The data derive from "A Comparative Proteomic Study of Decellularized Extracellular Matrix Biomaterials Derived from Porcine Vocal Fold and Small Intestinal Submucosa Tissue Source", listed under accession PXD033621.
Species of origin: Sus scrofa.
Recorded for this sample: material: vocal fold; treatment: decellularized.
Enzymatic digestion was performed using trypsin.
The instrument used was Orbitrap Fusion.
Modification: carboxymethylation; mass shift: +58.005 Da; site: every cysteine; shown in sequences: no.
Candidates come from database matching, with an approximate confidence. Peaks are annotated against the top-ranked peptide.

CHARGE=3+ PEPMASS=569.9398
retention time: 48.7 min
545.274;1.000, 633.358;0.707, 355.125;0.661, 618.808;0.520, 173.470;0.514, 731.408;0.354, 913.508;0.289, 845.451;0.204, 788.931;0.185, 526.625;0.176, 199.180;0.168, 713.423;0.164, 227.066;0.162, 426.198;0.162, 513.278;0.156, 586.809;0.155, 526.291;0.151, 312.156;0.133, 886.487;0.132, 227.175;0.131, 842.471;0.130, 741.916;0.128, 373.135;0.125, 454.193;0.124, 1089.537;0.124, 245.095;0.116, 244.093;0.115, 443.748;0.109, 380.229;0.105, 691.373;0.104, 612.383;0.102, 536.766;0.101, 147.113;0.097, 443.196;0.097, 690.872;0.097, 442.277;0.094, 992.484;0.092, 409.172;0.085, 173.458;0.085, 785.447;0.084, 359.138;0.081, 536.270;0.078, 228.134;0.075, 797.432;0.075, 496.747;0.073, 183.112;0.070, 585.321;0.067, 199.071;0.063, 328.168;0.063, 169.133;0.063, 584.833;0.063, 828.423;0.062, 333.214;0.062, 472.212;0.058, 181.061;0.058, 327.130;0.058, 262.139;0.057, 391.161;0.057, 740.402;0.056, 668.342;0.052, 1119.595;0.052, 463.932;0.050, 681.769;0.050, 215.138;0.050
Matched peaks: 147.113 = y1, 262.139 = y2, 731.408 = y6, 845.451 = y7, 992.484 = y8, 496.747 = y8(2+), 1089.537 = y9, 545.274 = y9(2+), 618.808 = y10(2+), 668.342 = y11(2+), 373.135 = b3, 828.423 = y7-17, 513.278 = y9-64(2+), 536.270 = y9-18(2+), 586.809 = y10-64(2+), 227.066 = b2-18, 355.125 = b3-18, 454.193 = b4-18, 228.134 = QV internal, 244.093 = DQ internal, 245.095 = PM[+15.9949] internal, 359.138 = PM[+15.9949]N internal
Possible peptides:
1. EDQVFPM[+15.9949]NPPKFDK, probability 0.99
Calculated monoisotopic mass: 1706.7974 Da | Error: +0.1 ppm | Backbone bonds with an ion: 8 of 13 | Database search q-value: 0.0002 | Neutral mass: 1706.798 Da